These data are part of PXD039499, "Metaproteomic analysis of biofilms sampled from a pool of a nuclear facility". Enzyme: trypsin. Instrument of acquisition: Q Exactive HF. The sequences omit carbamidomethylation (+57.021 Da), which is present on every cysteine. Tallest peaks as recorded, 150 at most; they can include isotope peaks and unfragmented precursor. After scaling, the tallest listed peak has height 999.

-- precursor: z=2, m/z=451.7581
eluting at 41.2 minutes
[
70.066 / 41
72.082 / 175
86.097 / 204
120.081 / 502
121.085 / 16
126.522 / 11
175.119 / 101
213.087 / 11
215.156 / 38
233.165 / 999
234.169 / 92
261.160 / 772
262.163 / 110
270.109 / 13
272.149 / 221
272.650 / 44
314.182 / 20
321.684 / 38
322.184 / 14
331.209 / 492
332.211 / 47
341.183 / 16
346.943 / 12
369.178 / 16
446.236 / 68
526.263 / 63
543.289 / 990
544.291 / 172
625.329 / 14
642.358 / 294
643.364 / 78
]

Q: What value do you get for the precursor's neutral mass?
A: The expression (m/z − 1.00728) × 2 evaluates to 901.502 Da.

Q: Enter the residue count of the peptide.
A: 8 residues in total.

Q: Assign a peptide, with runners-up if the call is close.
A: FLVPDGVR
Reliability: 0.99

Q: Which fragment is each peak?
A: y1 +R 175.119; y3 +GV 331.209; y4 +D 446.236; y5 +P 543.289; y5++ 272.149; y6 +V 642.358; y6++ 321.684; b2 +FL 261.160; y3-NH3 314.182; y5-NH3 526.263; y6-NH3 625.329; a2 233.165; PD internal 213.087; PDG internal 270.109; VPDG internal 369.178; P immonium 70.066; V immonium 72.082; L/I immonium 86.097; F immonium 120.081; F immonium 13C 121.085; a2 13C 234.169; b2 13C 262.163; y5++ 13C 272.650; y6++ 13C 322.184; y3 13C 332.211; y5 13C 544.291; y6 13C 643.364